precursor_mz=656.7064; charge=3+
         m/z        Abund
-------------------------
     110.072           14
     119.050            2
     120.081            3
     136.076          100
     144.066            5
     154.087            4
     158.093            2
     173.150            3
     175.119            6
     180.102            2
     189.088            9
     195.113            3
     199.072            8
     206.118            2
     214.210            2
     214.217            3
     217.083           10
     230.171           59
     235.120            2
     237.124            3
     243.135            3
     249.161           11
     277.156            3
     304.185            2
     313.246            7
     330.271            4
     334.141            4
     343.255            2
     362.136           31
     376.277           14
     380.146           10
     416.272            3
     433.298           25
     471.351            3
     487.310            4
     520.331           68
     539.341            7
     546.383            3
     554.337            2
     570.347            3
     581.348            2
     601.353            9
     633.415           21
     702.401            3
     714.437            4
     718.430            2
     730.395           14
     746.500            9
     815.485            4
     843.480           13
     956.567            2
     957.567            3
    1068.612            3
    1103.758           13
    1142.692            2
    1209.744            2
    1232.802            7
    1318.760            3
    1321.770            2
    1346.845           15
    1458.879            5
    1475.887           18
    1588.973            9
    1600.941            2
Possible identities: {"DTYIENEK(tmt)LISGK(tmt)": 0.99}
Molecular formula: C82[13C]8H148N18[15N]2O28
Monoisotopic mass: 1967.0981 Da
Precursor mass error: -0.4 ppm
Explained intensity: 77%
From protein: Dolichyl-diphosphooligosaccharide--protein glycosyltransferase subunit 1 (RPN1, P04843)
Protein positions: 580-592
Species: Homo sapiens
Precursor neutral mass: 1967.097 Da
Residues whose order the peaks leave open: D1-T2
Peaks accounted for: y1 = 376.277, y2 = 433.298, y3 = 520.331, y4 = 633.415, y5 = 746.500, y6 = 1103.758, y7 = 1232.802, y8 = 1346.845, y9 = 1475.887, y10 = 1588.973, b2 = 217.083, b3 = 380.146, y2-NH3 = 416.272, b2-H2O = 199.072, b3-H2O = 362.136, a2 = 189.088, internal IE = 243.135, internal YI-CO = 249.161, internal YI = 277.156, internal K(tmt)L = 471.351, internal EK(tmt) = 487.310, internal NEK(tmt) = 601.353, internal NEK(tmt)L = 714.437, internal ENEK(tmt) = 730.395, immonium Y = 136.076, intact tag = 230.171

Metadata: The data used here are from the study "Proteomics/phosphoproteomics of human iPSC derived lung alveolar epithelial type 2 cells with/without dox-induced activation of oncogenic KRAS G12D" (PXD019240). organism=Homo sapiens. Human iPSC-derived alveolar epithelial type 2 cells (iAEC2s) engineered with a doxycycline-inducible oncogenic KRAS G12D cassette were used to model the earliest events of lung adenocarcinoma initiation. Dox-exposed and vehicle-exposed cells were compared by TMT-labelled deep proteomics and phosphoproteomics; all eight samples were pooled in one TMT set, so every run holds both conditions. Sample conditions: strain: iPSC line with NKX2-1 GFP and SFTPC tdTomato reporters; material: iPSC-derived alveolar epithelial type 2 cells; genotype: doxycycline-inducible KRAS G12D in AAVS1; extract: whole proteome; tmt mix: doxycycline vs vehicle. The digest was prepared with trypsin. Data were collected on Q Exactive HF-X. Fragment peaks have been charge-reduced to 1+ wherever their charge could be determined.